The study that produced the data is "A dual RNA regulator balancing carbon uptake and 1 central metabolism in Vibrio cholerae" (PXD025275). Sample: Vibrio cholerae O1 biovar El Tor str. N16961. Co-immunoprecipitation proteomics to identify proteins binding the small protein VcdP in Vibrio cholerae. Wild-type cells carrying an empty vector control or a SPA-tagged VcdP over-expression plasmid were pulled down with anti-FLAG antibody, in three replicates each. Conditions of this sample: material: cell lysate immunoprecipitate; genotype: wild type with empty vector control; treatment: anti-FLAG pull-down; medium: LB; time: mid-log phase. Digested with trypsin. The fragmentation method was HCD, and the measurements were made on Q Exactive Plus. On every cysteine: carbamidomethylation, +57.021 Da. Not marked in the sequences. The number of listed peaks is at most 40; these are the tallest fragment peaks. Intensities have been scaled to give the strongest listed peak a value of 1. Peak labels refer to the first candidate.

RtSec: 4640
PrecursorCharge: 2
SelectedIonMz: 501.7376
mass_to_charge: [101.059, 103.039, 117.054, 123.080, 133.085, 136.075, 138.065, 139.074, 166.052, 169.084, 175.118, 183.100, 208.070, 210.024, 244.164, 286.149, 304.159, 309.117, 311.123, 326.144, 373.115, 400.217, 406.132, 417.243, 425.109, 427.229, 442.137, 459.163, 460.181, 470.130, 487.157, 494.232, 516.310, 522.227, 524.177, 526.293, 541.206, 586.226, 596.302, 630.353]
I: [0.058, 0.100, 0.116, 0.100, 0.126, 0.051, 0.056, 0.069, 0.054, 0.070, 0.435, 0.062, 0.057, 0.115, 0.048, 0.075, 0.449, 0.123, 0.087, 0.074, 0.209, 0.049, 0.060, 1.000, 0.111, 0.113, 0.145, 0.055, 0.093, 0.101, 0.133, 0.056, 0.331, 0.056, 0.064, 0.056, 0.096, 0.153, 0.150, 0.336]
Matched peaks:
175.118 y1
304.159 y2
417.243 y3
516.310 y4
630.353 y5
373.115 b3
487.157 b4
586.226 b5
286.149 y2-H2O
400.217 y3-NH3
208.070 b2-H2O
309.117 b3-CH4SO
470.130 b4-NH3
522.227 b5-CH4SO
459.163 a4
What it could be:
- [Gln->pyro-Glu]-QNM[Oxidation]NVLER (0.99)
Formula: C40H67N13O15S | Theoretical neutral mass: 1001.4600 Da | Error: +0.6 ppm | Intensity explained: 63% | Species: Vibrio cholerae | Stretches of unproven order: Q1-M3